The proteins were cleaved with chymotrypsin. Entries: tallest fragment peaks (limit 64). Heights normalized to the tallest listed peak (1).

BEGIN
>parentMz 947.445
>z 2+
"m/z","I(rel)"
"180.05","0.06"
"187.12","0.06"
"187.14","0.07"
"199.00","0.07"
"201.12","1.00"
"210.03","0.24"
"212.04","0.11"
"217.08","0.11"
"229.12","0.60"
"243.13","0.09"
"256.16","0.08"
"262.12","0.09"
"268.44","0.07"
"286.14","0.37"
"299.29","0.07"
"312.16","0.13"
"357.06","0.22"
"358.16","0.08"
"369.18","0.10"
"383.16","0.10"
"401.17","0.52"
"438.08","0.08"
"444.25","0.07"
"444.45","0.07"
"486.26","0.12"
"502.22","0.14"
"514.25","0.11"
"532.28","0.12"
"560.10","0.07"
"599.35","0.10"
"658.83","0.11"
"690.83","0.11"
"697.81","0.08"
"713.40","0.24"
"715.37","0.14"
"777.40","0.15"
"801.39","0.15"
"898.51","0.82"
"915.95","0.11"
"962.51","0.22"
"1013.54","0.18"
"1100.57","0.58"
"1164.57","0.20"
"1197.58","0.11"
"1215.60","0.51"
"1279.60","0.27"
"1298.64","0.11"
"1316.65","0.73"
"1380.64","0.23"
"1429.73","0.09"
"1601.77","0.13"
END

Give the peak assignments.
y6 = 777.40, y8 +GK = 962.51, y10 +SD = 1164.57, y11 +D = 1279.60, y12 +T = 1380.64, y12++ = 690.83, b2 +DL = 229.12, b3 +G = 286.14, b4 +D = 401.17, b5 +L = 514.25, y5-CH4SO = 599.35, y6-CH4SO = 713.40, y8-CH4SO = 898.51, y9-CH4SO = 1013.54, y10-CH4SO = 1100.57, y11-CH4SO = 1215.60, y12-CH4SO = 1316.65, y12-CH4SO++ = 658.83, y13-CH4SO = 1429.73, y15-CH4SO = 1601.77, b4-H2O = 383.16, a2 = 201.12, a5 = 486.26

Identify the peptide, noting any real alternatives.
DLGDLTDSDGKNM(ox)REVL
Probability: 0.99

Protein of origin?
Elongation factor Ts, mitochondrial (tsfm-1, Q20819), residues 147 to 163.